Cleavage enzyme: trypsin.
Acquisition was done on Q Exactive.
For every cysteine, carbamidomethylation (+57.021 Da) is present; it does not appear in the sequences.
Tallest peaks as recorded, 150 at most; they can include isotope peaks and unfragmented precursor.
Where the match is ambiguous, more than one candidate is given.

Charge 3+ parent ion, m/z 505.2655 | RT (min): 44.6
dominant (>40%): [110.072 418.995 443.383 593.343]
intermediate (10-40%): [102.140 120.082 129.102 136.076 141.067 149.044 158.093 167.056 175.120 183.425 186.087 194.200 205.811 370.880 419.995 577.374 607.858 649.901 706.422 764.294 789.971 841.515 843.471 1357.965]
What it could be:
1. LDNAEQHLLAAYR (0.90)
Modified residues: none
Mass error: +4.1 ppm
Intensity explained: 32%
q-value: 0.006
Peak annotations: Imm-H 110.072 | Imm-Y 136.076 | y1-NH3 158.093 | y1 175.120 | y5 593.343 | y6 706.422 | y7 843.471